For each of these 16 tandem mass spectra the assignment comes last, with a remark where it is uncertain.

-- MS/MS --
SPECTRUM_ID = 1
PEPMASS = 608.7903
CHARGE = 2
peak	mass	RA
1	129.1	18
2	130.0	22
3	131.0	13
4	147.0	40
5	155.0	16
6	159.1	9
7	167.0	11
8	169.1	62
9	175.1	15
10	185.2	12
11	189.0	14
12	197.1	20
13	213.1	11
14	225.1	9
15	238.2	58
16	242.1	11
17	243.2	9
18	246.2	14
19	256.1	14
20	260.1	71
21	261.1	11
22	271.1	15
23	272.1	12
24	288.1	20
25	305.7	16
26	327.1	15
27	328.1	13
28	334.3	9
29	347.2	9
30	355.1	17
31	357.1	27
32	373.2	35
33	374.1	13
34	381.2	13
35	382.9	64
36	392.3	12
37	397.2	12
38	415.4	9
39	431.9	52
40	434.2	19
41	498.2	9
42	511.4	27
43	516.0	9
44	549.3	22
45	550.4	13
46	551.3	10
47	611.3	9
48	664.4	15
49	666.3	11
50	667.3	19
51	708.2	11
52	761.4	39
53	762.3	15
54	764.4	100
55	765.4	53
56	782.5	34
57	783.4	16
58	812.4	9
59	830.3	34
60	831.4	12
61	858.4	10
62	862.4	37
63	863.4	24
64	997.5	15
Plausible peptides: {"ASPVPGPGT[Phospho]PTR": "near certain, 99%"}
Peak identities:
mz,ion
159.1,b2
175.1,y1
238.2,b3-H2O
256.1,b3
327.1,a4
355.1,b4
373.2,y3
374.1,y3 M+1
431.9,y8++
434.2,b5-H2O
611.3,y5
667.3,y7-H3PO4
708.2,y6
764.4,y8-H3PO4
862.4,y8

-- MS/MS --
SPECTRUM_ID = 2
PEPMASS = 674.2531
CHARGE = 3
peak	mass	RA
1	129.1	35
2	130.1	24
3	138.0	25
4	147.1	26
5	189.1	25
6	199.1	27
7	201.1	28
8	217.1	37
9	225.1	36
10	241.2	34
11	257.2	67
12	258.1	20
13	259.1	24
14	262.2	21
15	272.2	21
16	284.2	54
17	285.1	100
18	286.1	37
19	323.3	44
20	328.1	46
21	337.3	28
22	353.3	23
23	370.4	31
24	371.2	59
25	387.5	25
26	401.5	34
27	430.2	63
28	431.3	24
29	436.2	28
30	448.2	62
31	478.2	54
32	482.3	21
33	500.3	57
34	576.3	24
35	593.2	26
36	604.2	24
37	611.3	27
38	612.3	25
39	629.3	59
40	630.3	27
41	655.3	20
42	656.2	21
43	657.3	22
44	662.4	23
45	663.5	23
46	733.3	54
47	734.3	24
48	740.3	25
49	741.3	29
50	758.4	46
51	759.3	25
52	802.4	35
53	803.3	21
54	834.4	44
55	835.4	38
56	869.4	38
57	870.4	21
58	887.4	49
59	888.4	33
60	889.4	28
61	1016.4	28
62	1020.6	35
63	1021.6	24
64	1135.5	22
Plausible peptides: {"HFYS[Phospho]SSESEEEEESHK": "likely, 65%", "HFYSSSES[Phospho]EEEEESHK": "long shot, 10%", "HFYSSS[Phospho]ESEEEEESHK": "long shot, 10%", "HFYSS[Phospho]SESEEEEESHK": "long shot, 5%"}
Peak identities (best match):
mz,ion
129.1,y1-H2O
147.1,y1
225.1,b3++
257.2,a2
259.1,b4-H3PO4++
284.2,y2
285.1,b2
353.3,y3-H2O
371.2,y3
430.2,b3-H2O
431.3,b3-H2O M+1
448.2,b3
482.3,y4-H2O
500.3,y4
611.3,y5-H2O
629.3,y5
630.3,y5 M+1
740.3,y6-H2O
758.4,y6
759.3,y6 M+1
887.4,y7
888.4,y7 M+1
1016.4,y8

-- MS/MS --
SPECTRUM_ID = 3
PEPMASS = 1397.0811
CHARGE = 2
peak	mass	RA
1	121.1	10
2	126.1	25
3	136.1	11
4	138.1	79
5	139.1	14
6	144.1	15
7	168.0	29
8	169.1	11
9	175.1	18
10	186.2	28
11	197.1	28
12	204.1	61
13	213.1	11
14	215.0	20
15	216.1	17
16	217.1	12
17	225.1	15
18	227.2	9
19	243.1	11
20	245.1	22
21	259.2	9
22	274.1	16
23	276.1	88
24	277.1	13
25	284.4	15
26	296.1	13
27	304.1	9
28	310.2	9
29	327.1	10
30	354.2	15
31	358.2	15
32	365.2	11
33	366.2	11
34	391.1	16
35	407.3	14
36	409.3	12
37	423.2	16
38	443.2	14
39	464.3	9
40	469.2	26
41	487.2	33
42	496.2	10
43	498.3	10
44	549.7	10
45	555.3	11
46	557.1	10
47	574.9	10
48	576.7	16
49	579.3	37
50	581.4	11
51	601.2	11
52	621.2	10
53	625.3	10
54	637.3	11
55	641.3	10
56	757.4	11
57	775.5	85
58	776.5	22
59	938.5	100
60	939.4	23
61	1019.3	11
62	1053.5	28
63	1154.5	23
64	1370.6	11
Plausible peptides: unknown

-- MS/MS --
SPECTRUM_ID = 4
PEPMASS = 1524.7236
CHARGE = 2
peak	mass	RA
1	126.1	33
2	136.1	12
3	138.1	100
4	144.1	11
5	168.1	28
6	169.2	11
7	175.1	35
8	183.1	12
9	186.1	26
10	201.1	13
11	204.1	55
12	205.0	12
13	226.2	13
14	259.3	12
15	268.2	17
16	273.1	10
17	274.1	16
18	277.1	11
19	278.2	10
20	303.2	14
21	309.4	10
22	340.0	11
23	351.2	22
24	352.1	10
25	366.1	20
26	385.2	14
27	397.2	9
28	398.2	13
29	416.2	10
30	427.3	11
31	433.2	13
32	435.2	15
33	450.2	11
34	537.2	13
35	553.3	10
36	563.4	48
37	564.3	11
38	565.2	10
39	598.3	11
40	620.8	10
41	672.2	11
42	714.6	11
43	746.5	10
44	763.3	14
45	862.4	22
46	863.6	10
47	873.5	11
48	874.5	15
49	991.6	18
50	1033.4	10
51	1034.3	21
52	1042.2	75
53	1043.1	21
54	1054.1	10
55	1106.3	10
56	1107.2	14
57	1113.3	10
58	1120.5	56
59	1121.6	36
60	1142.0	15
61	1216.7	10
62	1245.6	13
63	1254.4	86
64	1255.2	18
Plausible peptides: {"SLSSS[Phospho]PQAQPPRPAELSDEEVAELFQR": "likely, 65%", "S[Phospho]LSSSPQAQPPRPAELSDEEVAELFQR": "long shot, 10%", "SLS[Phospho]SSPQAQPPRPAELSDEEVAELFQR": "long shot, 10%", "SLSSSPQAQPPRPAELS[Phospho]DEEVAELFQR": "long shot, 10%"}
Peak identities (best match):
mz,ion
175.1,y1
183.1,b2-H2O
201.1,b2
303.2,y2
433.2,y3-NH3
450.2,y3
563.4,y4
564.3,y4 M+1
763.3,y6
862.4,y7
863.6,y7 M+1
991.6,y8
1042.2,y18++
1106.3,y19++
1120.5,y9
1121.6,y9 M+1
1254.4,y22++

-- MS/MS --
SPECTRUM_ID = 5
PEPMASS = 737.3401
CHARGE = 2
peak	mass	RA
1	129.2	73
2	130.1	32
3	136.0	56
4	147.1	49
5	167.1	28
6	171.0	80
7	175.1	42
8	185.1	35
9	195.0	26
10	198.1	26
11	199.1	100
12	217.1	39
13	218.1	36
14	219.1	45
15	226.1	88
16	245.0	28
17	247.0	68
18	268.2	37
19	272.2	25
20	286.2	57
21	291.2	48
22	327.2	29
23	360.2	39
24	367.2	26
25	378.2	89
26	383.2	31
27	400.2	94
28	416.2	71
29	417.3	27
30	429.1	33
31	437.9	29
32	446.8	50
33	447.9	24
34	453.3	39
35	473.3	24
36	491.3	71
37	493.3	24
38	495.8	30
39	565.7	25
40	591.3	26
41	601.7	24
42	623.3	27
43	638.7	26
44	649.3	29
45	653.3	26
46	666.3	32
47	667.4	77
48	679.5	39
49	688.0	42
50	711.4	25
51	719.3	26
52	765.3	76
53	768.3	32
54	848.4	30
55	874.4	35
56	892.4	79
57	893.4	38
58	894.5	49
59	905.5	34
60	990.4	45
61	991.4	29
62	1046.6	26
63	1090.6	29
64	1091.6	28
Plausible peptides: {"TPSPTPQPTS[Phospho]PQR": "very likely, 90%", "TPSPTPQPT[Phospho]SPQR": "long shot, 10%"}
Peak identities (best match):
mz,ion
171.0,a2
175.1,y1
199.1,b2
268.2,b3-H2O
286.2,b3
383.2,b4
400.2,y3
495.8,y8++
667.4,y6-H3PO4
688.0,p-H3PO4++
765.3,y6
892.4,y8-H3PO4
893.4,y7
990.4,y8
991.4,y8 M+1
1090.6,y10-H3PO4

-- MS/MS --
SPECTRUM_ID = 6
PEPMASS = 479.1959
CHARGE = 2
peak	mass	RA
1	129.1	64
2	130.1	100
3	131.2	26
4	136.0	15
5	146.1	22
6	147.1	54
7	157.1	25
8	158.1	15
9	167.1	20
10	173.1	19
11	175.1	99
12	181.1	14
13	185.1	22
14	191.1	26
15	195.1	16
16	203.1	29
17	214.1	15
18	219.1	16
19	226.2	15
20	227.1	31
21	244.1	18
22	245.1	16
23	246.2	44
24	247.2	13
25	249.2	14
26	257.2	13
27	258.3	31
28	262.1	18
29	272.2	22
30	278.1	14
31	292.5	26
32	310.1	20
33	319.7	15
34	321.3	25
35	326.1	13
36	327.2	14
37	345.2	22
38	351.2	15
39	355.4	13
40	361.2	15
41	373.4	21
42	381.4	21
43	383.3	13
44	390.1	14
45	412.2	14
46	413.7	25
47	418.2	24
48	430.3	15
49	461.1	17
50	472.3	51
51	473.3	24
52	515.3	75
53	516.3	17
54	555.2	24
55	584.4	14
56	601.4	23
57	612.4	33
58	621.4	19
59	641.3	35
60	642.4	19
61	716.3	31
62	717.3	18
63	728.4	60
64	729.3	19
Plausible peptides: {"MSGS[Phospho]PGVSR": "near certain, 99%"}
Peak identities:
mz,ion
157.1,y1-H2O
175.1,y1
191.1,a2
219.1,b2
258.3,y5++
262.1,y2
345.2,b4-H3PO4
361.2,y3
418.2,y4
430.3,p-H3PO4++
515.3,y5
516.3,y5 M+1
584.4,y6-H3PO4
641.3,y7-H3PO4
642.4,y7-H3PO4 M+1
728.4,y8-H3PO4
729.3,y8-H3PO4 M+1

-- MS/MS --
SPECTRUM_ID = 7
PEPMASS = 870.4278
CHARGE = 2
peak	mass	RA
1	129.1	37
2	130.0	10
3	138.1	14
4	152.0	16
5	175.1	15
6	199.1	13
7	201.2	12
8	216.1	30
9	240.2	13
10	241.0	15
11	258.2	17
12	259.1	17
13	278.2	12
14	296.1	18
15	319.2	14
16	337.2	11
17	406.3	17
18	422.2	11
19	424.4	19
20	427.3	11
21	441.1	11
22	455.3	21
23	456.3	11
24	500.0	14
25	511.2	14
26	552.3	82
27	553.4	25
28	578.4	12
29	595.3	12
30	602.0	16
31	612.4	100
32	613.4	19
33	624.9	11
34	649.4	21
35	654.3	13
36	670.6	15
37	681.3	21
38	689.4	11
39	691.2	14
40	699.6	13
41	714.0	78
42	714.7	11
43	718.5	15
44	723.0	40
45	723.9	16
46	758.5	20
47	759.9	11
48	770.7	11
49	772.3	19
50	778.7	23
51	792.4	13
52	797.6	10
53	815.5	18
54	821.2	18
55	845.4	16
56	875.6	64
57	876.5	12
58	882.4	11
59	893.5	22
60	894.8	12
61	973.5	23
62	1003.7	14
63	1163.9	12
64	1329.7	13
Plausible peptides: {"TNPPTQKPPS[Phospho]PPVSGR": "near certain, 99%"}
Peak identities:
mz,ion
175.1,y1
199.1,b2-NH3
216.1,b2
296.1,b3-NH3
319.2,y3
511.2,b5
595.3,y6-NH3
612.4,y6
613.4,y6 M+1
681.3,y7-H3PO4
714.0,y14-H3PO4++
875.6,y9-H3PO4
973.5,y9
1003.7,y10-H3PO4
1329.7,y13-H3PO4

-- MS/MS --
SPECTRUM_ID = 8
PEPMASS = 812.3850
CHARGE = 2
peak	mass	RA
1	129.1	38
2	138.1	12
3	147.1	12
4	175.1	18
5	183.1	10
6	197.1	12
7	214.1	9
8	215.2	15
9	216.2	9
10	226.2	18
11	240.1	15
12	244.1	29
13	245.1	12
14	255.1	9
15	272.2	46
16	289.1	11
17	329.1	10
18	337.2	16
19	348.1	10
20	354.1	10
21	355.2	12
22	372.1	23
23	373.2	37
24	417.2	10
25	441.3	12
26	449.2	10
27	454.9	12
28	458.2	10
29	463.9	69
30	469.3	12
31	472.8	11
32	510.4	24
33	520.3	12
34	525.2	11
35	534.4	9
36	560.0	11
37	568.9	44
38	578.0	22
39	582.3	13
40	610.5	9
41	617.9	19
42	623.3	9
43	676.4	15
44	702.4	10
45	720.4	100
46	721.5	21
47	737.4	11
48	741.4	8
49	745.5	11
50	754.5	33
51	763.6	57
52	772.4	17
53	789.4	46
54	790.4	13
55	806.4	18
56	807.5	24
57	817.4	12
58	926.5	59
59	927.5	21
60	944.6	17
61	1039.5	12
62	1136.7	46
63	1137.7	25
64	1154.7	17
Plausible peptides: {"SSGGT[Phospho]PLHSPLHTPR": "likely, 80%", "SSGGTPLHS[Phospho]PLHTPR": "long shot, 15%"}
Peak identities (best match):
mz,ion
147.1,a2
175.1,b2 or y1
214.1,b3-H2O
255.1,y2-NH3
272.2,y2
289.1,b4
355.2,y3-H2O
372.1,b5-H3PO4
373.2,y3
463.9,y8-H2O++
472.8,y8++
510.4,y4
568.9,y10-H2O++
578.0,y10++
582.3,b7-H3PO4
623.3,y5
676.4,b14-H3PO4++ or y13-H3PO4++
702.4,y6-H2O
720.4,y6
721.5,y6 M+1
763.6,p-H3PO4++
806.4,b9-H3PO4
807.5,y7
817.4,b8
944.6,y8
1039.5,y9-H2O
1154.7,y10

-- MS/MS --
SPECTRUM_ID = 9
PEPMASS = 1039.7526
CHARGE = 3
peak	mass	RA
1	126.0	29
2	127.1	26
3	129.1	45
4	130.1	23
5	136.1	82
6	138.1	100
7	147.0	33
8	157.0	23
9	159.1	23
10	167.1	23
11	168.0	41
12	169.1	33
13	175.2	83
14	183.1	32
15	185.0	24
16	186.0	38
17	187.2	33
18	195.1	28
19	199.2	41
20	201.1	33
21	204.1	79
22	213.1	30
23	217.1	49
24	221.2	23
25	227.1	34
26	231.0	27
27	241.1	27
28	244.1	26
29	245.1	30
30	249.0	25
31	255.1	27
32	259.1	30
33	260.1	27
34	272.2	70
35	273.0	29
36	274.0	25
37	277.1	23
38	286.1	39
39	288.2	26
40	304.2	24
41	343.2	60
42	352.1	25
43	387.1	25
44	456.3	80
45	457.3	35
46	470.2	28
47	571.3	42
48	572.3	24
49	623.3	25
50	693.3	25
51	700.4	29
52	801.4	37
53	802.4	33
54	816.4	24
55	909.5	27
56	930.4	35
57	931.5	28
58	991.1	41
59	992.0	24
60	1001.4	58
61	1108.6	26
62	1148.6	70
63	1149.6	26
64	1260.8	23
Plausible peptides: {"TDSTHSS[Phospho]NESEYTFSSEFAETEDIAPR": "long shot, 25%", "TDSTHS[Phospho]SNESEYTFSSEFAETEDIAPR": "long shot, 25%", "TDST[Phospho]HSSNESEYTFSSEFAETEDIAPR": "long shot, 20%", "TDS[Phospho]THSSNESEYTFSSEFAETEDIAPR": "long shot, 10%"}
Peak identities (best match):
mz,ion
136.1,immonium Y
157.0,y1-H2O
175.2,y1
217.1,b2
255.1,y2-NH3
272.2,y2
286.1,b3-H2O or y5++
304.2,b3
343.2,y3
387.1,b4-H2O
456.3,y4
571.3,y5
700.4,y6
801.4,y7
930.4,y8
1001.4,y9
1148.6,y10
1149.6,y10 M+1

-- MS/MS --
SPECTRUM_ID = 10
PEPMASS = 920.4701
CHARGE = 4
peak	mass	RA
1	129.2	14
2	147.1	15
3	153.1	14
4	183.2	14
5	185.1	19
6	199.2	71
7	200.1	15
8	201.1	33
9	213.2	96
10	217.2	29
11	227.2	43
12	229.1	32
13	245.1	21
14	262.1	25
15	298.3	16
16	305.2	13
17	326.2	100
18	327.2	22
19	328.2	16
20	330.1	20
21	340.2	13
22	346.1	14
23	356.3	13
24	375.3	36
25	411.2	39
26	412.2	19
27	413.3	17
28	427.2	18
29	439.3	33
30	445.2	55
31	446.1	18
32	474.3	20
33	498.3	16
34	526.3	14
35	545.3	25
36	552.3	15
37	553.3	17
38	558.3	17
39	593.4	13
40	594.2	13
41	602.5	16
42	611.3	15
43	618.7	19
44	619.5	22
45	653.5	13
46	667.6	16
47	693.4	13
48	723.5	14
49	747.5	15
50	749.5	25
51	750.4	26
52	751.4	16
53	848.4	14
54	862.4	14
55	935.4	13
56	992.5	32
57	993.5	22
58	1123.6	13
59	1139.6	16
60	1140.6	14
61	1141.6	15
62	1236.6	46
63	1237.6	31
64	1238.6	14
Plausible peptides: {"LIEGLKS[Phospho]PDTSLLLPDLLPMTDPFGSTSDAVIDK": "likely, 80%", "LIEGLKSPDT[Phospho]SLLLPDLLPMTDPFGSTSDAVIDK": "long shot, 5%", "LIEGLKSPDTS[Phospho]LLLPDLLPMTDPFGSTSDAVIDK": "long shot, 5%", "LIEGLKSPDTSLLLPDLLPMT[Phospho]DPFGSTSDAVIDK": "long shot, 5%"}
Peak identities (best match):
mz,ion
147.1,y1
199.2,a2
227.2,b2
245.1,y2-NH3
262.1,y2
356.3,b3
375.3,y3
411.2,b7++
474.3,y4
526.3,b5
545.3,y5
611.3,b11++
723.5,b7-H3PO4
747.5,y7
848.4,y8
935.4,y9
992.5,y10
993.5,y10 M+1
1123.6,b11-H3PO4
1139.6,y11
1140.6,y11 M+1
1236.6,y12
1237.6,y12 M+1

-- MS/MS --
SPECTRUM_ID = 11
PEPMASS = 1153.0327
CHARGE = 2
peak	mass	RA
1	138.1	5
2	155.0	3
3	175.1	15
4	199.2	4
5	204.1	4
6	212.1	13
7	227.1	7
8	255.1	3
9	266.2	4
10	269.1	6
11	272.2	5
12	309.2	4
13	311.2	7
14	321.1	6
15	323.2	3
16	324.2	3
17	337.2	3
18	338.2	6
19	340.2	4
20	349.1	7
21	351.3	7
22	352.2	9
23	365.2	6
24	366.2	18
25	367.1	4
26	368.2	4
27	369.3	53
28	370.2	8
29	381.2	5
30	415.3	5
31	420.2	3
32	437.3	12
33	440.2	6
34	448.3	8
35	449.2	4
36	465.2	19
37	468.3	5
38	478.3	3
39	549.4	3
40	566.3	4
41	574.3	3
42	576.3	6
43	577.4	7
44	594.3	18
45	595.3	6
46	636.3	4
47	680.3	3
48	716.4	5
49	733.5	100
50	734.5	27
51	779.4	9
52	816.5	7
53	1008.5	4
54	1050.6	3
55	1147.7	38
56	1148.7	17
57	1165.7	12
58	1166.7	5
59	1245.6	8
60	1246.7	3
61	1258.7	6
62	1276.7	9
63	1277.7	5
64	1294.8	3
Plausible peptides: {"[Gln->pyro-Glu]-QEPEPGPNVEPSFT[Phospho]PPAVPPR": "very likely, 85%", "[Gln->pyro-Glu]-QEPEPGPNVEPS[Phospho]FTPPAVPPR": "long shot, 10%"}
Peak identities (best match):
mz,ion
175.1,y1
255.1,y2-NH3
272.2,y2
321.1,b3-NH3
338.2,b3
351.3,y3-H2O
352.2,y3-NH3
369.3,y3
370.2,y3 M+1
468.3,y4
574.3,y11-H3PO4++
636.3,y6
716.4,y7-NH3
733.5,y7
734.5,y7 M+1
816.5,y8-H3PO4
1050.6,y10-H3PO4
1147.7,y11-H3PO4
1245.6,y11
1246.7,y11 M+1
1276.7,y12-H3PO4
1277.7,y12-H3PO4 M+1

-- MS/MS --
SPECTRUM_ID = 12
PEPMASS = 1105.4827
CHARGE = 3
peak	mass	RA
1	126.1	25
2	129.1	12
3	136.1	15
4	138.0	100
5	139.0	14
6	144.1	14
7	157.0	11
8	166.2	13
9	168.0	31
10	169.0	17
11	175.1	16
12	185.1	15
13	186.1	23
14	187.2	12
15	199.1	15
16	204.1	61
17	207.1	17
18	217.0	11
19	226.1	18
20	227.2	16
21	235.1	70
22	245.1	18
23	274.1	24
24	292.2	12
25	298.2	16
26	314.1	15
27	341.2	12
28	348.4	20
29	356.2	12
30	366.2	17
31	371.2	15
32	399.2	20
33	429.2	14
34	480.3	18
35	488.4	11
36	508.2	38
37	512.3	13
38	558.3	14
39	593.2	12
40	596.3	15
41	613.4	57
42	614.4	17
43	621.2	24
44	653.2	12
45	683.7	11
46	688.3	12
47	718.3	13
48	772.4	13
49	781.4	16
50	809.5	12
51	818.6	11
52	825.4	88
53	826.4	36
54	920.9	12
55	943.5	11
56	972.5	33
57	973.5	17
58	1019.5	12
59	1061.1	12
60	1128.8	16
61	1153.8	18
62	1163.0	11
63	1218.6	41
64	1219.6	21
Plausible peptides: unassigned

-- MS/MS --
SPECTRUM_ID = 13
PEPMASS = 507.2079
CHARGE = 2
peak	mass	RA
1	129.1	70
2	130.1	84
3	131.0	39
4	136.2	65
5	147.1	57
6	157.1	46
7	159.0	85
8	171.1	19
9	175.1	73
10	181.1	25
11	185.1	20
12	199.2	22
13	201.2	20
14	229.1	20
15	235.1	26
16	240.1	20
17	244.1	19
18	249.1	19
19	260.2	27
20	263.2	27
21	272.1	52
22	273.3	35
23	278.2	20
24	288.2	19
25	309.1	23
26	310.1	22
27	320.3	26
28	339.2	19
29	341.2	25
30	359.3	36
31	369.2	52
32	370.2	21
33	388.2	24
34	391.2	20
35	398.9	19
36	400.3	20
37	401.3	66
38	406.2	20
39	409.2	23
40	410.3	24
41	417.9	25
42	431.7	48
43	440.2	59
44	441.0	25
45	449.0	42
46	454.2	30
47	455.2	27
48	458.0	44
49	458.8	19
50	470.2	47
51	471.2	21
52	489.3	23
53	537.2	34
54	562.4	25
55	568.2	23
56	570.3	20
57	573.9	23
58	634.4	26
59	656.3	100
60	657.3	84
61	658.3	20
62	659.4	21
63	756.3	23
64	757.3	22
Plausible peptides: {"TGTWS[Phospho]PER": "near certain, 99%"}
Peak identities:
mz,ion
157.1,y1-H2O
175.1,y1
260.2,b3
401.3,y3
458.0,p-H3PO4++
470.2,y4-H3PO4
568.2,y4
656.3,y5-H3PO4

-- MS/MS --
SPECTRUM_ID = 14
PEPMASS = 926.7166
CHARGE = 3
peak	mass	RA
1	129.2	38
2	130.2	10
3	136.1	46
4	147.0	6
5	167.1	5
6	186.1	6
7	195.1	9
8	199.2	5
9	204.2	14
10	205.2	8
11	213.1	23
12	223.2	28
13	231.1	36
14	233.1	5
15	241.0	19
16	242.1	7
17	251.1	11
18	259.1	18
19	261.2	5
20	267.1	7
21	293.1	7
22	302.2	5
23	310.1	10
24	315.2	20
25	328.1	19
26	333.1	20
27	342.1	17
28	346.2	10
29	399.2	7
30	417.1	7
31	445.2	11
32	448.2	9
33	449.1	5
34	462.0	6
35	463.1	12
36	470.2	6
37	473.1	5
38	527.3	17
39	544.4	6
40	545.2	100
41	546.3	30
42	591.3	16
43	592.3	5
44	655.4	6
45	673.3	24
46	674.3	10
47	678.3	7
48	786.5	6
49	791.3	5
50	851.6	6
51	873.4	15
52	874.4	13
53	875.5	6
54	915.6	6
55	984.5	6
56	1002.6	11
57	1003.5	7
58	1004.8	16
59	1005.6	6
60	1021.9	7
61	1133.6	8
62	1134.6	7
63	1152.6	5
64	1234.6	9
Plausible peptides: {"EESYES[Phospho]SGEHESLTMESLKPDEGK": "toss-up, 40%", "EESYESS[Phospho]GEHESLTMESLKPDEGK": "long shot, 35%", "EESYESSGEHES[Phospho]LTMESLKPDEGK": "long shot, 20%"}
Peak identities (best match):
mz,ion
129.2,y1-H2O
136.1,immonium Y
147.0,y1
167.1,y3++
186.1,y2-H2O
204.2,y2
231.1,a2
241.0,b2-H2O
259.1,b2
315.2,y3-H2O
328.1,b3-H2O
333.1,y3
346.2,b3
448.2,y4
527.3,y5-H2O
545.2,y5
546.3,y5 M+1
673.3,y6
786.5,y7
873.4,y8
915.6,y16++
984.5,y9-H2O
1002.6,y9
1003.5,y9 M+1
1004.8,b18-H3PO4++
1021.9,y19-H3PO4++
1133.6,y10
1134.6,y10 M+1
1234.6,y11

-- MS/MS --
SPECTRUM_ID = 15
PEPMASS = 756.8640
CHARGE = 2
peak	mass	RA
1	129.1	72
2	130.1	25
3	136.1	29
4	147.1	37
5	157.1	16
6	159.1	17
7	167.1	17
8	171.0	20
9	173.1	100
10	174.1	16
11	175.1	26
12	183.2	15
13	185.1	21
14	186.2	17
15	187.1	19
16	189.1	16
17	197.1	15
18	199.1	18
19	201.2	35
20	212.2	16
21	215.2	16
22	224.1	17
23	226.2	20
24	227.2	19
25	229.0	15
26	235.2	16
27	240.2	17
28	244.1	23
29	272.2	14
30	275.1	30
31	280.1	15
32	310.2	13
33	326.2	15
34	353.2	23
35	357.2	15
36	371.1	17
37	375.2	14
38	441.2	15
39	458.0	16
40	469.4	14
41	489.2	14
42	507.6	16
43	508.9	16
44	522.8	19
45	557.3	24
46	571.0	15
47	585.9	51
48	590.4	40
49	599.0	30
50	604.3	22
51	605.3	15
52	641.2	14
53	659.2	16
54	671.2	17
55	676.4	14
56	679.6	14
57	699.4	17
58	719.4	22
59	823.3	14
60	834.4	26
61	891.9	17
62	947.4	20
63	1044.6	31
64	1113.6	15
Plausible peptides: {"SLTS[Phospho]PLDDTEVKK": "very likely, 95%"}
Peak identities:
mz,ion
129.1,y1-H2O
147.1,y1
173.1,a2
201.2,b2
275.1,y2
371.1,b4-H3PO4
441.2,a4
522.8,y9++
604.3,y5
719.4,y6
834.4,y7
947.4,y8
1044.6,y9
1113.6,y10-H3PO4

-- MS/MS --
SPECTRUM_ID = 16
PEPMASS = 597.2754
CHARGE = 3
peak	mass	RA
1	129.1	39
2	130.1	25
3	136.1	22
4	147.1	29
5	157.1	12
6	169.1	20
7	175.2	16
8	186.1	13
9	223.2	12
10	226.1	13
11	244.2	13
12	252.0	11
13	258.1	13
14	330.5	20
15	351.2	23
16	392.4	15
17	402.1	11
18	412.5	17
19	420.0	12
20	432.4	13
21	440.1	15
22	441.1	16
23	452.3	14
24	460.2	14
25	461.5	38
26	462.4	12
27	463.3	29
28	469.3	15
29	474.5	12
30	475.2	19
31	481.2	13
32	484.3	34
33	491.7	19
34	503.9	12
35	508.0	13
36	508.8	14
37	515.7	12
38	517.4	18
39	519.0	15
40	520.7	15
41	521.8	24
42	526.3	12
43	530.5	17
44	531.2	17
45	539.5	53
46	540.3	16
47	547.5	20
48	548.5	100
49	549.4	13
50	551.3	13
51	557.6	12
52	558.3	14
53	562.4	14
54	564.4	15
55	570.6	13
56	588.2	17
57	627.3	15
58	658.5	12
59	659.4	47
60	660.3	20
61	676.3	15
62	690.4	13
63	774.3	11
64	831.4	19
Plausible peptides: {"RS[Phospho]SFSEGQTAPVASGTK": "toss-up, 50%", "RSS[Phospho]FSEGQTAPVASGTK": "toss-up, 45%"}
Peak identities (best match):
mz,ion
129.1,a1 or y1-H2O
147.1,y1
157.1,b3-H3PO4++
226.1,b2-H3PO4
392.4,y4
463.3,y5
508.8,y11++
517.4,b10-H3PO4++
562.4,y6
659.4,y7
660.3,y7 M+1
676.3,b6-H3PO4
690.4,y14++
774.3,b6
831.4,b7 or y9

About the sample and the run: Organism of origin: Mus musculus. The instrument in this experiment was Orbitrap Fusion Lumos. Low-resolution MS/MS; allow 0.5 m/z on fragment masses.